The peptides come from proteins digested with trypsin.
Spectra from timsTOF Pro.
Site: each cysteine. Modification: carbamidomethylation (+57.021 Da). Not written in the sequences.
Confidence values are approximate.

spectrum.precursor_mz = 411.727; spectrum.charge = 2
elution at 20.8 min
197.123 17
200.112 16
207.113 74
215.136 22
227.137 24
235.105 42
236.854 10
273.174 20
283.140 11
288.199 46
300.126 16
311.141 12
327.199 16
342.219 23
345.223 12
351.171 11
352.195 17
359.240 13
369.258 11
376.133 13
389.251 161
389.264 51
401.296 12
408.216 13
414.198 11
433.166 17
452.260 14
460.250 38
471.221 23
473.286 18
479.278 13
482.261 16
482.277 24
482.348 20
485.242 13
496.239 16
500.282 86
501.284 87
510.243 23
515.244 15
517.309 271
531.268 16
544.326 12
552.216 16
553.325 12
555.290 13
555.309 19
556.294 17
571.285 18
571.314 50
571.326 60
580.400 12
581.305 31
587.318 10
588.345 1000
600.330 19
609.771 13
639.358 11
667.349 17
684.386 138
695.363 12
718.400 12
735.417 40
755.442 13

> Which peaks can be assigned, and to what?
mz,ion
288.20,y2 +LR
389.25,y3 +T
517.31,y4 +Q
588.35,y5 +A
735.42,y6 +F
235.11,b2 +SF
500.28,y4-17
571.31,y5-17
718.40,y6-17
207.11,a2

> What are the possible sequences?
  SFAQTLR [99%]

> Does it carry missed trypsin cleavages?
No, none.

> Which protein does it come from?
non-reducing end alpha-L-arabinofuranosidase (abfA, A0A0H3C6Q9), residues 287 to 293.

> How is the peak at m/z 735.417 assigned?
The ion y6 accounts for m/z 735.417: the last 6 residues (FAQTLR), charge 1+.